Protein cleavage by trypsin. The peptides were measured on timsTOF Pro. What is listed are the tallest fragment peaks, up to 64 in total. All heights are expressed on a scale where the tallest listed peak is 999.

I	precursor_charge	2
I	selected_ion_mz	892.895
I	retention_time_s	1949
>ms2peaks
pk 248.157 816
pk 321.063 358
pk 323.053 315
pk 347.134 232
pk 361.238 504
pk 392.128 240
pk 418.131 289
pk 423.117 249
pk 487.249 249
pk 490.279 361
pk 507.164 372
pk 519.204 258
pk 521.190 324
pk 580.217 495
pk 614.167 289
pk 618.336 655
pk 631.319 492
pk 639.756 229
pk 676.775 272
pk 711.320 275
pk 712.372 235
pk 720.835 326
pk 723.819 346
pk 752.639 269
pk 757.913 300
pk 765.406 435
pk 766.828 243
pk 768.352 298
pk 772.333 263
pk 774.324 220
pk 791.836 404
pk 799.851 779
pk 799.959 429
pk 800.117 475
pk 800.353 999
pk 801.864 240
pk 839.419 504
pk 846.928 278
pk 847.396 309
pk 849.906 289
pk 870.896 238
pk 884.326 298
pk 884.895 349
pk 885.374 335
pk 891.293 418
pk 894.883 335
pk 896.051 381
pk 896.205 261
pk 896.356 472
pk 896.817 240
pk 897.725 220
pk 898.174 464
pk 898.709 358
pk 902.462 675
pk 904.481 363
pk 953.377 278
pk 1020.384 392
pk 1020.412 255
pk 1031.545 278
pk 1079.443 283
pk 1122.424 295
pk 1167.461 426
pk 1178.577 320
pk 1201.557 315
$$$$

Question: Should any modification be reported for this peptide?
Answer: Yes; carbamidomethylation on C3 and carbamidomethylation on C4.

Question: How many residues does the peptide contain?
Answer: Length: 14 residues.

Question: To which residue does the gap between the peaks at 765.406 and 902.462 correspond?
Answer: The peaks are 137.056 apart, matching histidine (H) with residue mass 137.059.

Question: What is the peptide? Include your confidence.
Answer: SVC(cam)C(cam)TFQHFQELTK, probability 99%

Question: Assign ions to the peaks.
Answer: 248.157 (y2), 347.134 (b3), 361.238 (y3), 490.279 (y4), 507.164 (b4), 618.336 (y5), 631.319 (y10-NH3^2), 639.756 (b10-NH3^2), 711.320 (y11-NH3^2), 765.406 (y6), 799.851 (y12^2), 800.353 (y12^2 iso1), 902.462 (y7), 1020.412 (b8), 1167.461 (b9)

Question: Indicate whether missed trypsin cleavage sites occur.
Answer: None present.